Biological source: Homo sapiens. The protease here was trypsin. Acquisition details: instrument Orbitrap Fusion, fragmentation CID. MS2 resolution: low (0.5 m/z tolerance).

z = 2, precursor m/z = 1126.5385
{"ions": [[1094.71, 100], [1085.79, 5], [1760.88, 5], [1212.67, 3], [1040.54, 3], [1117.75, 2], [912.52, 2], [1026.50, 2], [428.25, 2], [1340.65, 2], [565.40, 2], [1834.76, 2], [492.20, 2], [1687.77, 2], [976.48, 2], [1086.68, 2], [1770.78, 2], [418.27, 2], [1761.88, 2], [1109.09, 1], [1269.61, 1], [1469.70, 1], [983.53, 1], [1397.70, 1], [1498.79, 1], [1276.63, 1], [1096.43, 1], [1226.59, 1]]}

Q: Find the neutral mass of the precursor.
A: By the relation M = (m/z − 1.00728) × 2, M is 2251.062 Da.

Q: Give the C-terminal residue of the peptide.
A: Arginine, i.e. R.

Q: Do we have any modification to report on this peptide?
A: Yes, a TMTpro tag on the N-terminus and oxidation on M16.

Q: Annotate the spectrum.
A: 1040.54 [y10+] | 1340.65 [y12+] | 565.40 [b2+] | 912.52 [b5+] | 1026.50 [b6+] | 1212.67 [b7+] | 1397.70 [b10+] | 1498.79 [b11+] | 1760.88 [b13+] | 1117.75 [precursor-H2O++] | 1761.88 [b13+ isotope]

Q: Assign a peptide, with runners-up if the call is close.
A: [TMTpro]-LFSMENWGGATFDVAM[Oxidation]R
Probability correct: 99%

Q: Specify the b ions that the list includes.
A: b2, b5, b6, b7, b10, b11 and b13.

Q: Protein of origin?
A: Pyruvate carboxylase, mitochondrial (PC, P11498), residues 601 to 617.